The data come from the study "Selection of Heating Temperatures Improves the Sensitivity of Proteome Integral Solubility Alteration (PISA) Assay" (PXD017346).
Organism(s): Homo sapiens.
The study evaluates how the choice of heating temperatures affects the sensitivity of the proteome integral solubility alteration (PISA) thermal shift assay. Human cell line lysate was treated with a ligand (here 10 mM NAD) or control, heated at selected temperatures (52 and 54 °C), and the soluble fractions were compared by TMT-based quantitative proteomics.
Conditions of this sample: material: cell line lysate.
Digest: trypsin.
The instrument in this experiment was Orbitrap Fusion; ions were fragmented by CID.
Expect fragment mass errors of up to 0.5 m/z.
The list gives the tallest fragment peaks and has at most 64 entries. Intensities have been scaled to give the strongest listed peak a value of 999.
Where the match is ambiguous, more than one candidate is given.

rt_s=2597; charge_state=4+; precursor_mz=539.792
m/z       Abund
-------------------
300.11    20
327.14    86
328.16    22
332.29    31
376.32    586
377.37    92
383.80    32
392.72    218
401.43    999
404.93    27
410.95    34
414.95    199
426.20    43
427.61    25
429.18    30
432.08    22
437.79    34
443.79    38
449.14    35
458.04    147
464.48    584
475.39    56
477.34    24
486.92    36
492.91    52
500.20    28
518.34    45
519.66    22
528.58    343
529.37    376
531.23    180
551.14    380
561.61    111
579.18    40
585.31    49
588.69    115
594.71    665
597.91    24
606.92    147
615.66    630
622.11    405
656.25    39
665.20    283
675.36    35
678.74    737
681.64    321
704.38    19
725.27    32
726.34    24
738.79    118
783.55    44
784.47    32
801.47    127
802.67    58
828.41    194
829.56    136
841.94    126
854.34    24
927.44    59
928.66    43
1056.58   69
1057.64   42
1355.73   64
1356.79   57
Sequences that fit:
- (tmt)-NSSYFVEWIPNN(deam)VK(tmt)	low
- (tmt)-NSSYFVEWIPN(deam)NVK(tmt)	low
Annotated peaks (first sequence): {"y1": 376.32, "y1 M+1": 377.37, "y5++": 401.43, "b5++": 414.95, "y6++": 458.04, "b6++": 464.48, "y2": 475.39, "b3-H2O": 500.20, "b3": 518.34, "b7++": 528.58, "y7++": 551.14, "y8++": 615.66, "b8++": 622.11, "y9++": 665.20, "b9++": 678.74, "y4": 704.38, "y10++": 738.79, "y5-H2O": 783.55, "y5": 801.47, "b5": 828.41, "b6": 927.44, "b7": 1056.58, "b7 M+1": 1057.64, "b9": 1355.73, "b9 M+1": 1356.79}